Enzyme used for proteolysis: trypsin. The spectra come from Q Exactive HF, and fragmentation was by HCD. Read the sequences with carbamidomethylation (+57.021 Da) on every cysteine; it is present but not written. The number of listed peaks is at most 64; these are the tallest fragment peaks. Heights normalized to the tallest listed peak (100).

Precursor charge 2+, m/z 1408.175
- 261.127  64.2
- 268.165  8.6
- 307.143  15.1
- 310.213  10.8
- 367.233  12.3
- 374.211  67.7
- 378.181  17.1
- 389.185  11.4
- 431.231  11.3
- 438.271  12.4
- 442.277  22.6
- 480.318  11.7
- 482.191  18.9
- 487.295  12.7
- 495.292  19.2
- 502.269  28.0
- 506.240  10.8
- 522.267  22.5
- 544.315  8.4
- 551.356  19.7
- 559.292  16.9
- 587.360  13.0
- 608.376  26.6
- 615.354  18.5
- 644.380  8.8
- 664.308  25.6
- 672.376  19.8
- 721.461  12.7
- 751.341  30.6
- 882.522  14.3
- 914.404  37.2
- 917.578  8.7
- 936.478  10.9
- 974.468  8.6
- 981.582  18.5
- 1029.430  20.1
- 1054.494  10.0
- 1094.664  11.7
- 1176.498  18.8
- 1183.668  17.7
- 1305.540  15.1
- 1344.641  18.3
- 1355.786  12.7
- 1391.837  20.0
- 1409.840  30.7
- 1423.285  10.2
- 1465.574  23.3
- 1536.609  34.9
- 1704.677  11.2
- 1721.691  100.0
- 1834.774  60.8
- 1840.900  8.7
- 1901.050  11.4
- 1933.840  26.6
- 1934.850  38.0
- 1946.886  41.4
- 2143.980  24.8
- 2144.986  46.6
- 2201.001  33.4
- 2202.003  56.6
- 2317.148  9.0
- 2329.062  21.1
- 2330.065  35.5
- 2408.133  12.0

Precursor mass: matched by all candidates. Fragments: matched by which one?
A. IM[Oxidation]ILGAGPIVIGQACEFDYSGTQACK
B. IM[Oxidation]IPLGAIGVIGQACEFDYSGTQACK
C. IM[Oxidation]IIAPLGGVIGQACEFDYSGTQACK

A fits best.

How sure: 99%
Identified fragments:
  1721.691 y15
  374.211 b3
  261.127 b2
  1834.774 y16
  2202.003 y20 iso1
  2144.986 y19 iso1
  1934.850 y17 iso1
  914.404 y8
  2330.065 y22 iso1
  1536.609 y13
  2201.001 y20
  751.341 y7
  608.376 b7-CH4SO
  1933.840 y17
  664.308 y6
  2143.980 y19
  1465.574 y12
  2329.062 y22
  1029.430 y9
  672.376 b7
  551.356 b6-CH4SO
  1176.498 y10
  615.354 b6
  981.582 b10
  378.181 y3
  1305.540 y11
  307.143 y2
  587.360 a6
  487.295 b4
  367.233 internal-GPIV
  480.318 b5-CH4SO
  1094.664 b11
  431.231 internal-M[Oxidation]ILG
  1704.677 y15-NH3
  506.240 y4
  310.213 b3-CH4SO
  644.380 a7
  917.578 b10-CH4SO
  268.165 internal-GPI
  544.315 b5